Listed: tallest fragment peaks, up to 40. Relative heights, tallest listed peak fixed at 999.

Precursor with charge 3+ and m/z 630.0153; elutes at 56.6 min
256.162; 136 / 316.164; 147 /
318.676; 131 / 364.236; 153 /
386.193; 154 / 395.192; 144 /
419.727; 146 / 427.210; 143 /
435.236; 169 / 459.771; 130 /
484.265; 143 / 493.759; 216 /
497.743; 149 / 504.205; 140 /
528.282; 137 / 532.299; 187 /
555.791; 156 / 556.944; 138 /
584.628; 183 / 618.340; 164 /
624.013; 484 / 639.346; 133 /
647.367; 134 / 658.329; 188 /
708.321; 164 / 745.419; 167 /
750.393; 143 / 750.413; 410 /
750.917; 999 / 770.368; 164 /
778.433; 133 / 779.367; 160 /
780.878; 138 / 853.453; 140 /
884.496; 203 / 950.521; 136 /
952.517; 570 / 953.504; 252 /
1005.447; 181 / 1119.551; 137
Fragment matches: 364.236 internal IHL; 435.236 internal PSIH; 459.771 b8-18^2; 555.791 b10^2; 624.013 precursor-18^3; 647.367 y6-17; 745.419 b14-18^2; 750.413 y14^2; 778.433 y7; 952.517 y9
Candidate peptides:
1. QFLPSIHLSSNLVAFSK (60%)
Precursor neutral mass: 1887.024 Da

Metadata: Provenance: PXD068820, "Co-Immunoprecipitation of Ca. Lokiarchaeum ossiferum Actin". Source organism: Candidatus Lokiarchaeum ossiferum. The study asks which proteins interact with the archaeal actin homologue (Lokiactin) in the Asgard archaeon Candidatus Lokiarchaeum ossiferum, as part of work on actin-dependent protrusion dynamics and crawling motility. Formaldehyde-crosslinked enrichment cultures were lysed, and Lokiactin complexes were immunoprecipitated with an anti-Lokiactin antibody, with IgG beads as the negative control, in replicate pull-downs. Sample conditions: material: formaldehyde-crosslinked cell lysate; treatment: IgG beads (control); extract: immunoprecipitation, on-bead digest. Peptides were produced with trypsin as the protease. Instrument = timsTOF HT.